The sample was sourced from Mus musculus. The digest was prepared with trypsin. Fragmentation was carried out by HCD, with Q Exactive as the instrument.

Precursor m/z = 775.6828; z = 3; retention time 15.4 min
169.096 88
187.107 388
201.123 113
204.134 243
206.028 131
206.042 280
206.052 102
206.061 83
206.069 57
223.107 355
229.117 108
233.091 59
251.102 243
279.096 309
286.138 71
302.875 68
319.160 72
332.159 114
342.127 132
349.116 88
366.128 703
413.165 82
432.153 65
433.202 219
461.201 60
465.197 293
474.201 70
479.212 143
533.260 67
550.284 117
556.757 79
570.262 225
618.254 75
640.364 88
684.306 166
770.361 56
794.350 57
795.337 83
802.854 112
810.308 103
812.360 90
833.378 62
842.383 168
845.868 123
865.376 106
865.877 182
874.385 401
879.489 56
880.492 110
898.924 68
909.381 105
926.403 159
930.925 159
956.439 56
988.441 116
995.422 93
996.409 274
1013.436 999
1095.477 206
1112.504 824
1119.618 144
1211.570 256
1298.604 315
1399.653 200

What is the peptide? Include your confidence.
VSYDLGSGM(+15.99)TSVVSNQNHNDGK [0.99]

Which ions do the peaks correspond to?
169.096 b2-18, 187.107 b2, 201.123 internal DL-28, 204.134 y2, 223.107 internal SY-28, 229.117 internal DL, 233.091 internal SY-18, 251.102 internal SY, 279.096 internal YD, 286.138 internal DLG, 319.160 y3, 332.159 b3-18, 349.116 internal GSGM(+15.99), 366.128 internal SYD, 433.202 y4, 465.197 b4, 479.212 internal SYDL, 556.757 y10^2, 570.262 y5, 684.306 y6, 794.350 y7-18, 795.337 y7-17, 812.360 y7, 842.383 y17-64^2, 845.868 y16^2, 865.376 y17-18^2, 865.877 y17-17^2, 874.385 y17^2, 898.924 y18-64^2, 909.381 y8-17, 930.925 y18^2, 956.439 y19-64^2, 988.441 y19^2, 995.422 y9-18, 996.409 y9-17, 1013.436 y9, 1095.477 y10-17, 1112.504 y10, 1211.570 y11, 1298.604 y12

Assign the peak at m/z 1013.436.
The peak at m/z 1013.436 comes from y9, that is, the last 9 residues (SNQNHNDGK), charge 1+.

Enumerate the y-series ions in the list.
y2, y3, y4, y5, y6, y7, y9, y10, y11, y12, y16, y17, y18 and y19.

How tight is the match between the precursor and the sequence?
The m/z should be 775.6852 in theory, so the error is -3.2 ppm.

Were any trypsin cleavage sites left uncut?
No missed sites.